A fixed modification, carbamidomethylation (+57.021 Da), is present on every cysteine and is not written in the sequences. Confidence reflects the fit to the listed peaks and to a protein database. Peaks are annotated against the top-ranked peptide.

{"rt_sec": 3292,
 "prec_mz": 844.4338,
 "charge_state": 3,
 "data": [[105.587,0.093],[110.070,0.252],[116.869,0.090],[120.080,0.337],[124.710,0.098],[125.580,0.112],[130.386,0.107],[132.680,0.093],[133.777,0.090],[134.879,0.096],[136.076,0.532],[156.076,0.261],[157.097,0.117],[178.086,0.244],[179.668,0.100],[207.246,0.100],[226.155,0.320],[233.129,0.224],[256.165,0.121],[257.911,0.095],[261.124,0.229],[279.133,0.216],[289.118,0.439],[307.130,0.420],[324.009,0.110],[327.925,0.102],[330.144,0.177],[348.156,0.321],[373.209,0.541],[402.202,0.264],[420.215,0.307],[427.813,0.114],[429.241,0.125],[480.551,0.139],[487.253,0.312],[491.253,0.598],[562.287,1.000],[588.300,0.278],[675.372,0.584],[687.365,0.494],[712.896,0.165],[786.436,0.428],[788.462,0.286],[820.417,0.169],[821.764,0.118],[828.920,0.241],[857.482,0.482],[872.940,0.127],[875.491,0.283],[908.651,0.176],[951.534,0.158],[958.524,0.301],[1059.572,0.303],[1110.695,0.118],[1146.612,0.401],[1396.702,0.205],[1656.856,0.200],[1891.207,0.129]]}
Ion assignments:
m/z 373.209: y_3
m/z 487.253: y_4
m/z 588.300: y_5
m/z 687.365: y_6
m/z 786.436: y_7
m/z 857.482: y_8
m/z 429.241: y_8(2+)
m/z 958.524: y_9
m/z 1059.572: y_10
m/z 1146.612: y_11
m/z 1396.702: y_13
m/z 828.920: y_15(2+)
m/z 307.130: b_2
m/z 420.215: b_3
m/z 491.253: b_4
m/z 562.287: b_5
m/z 675.372: b_6
m/z 788.462: b_7
m/z 875.491: b_8
m/z 289.118: b_2-H2O
m/z 402.202: b_3-H2O
m/z 178.086: a_1
m/z 279.133: a_2
m/z 226.155: int PK
m/z 233.129: int PY-CO
m/z 256.165: int IAA
m/z 261.124: int PY
m/z 330.144: int SPY-H2O
m/z 348.156: int SPY
m/z 136.076: imm Y
Ranking: {"(ac)-YTIAALLSPYSYSTTAVVTNPKE": "almost certain"}
Modifications: acetylation on the N-terminus
Elemental formula: C116H179N25O38
Theoretical neutral mass: 2530.2843 Da
Intensity explained: 73%
Backbone bonds with an ion: 17 of 22
Source protein: Transthyretin (TTR, P02766)
Organism: Homo sapiens
Observed mass: 2530.280 Da
Order not shown by the fragments: Y1-T2, P9-Y10, S11-Y12, P21-E23

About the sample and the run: Taxonomy: Homo sapiens. Fragmentation used: HCD.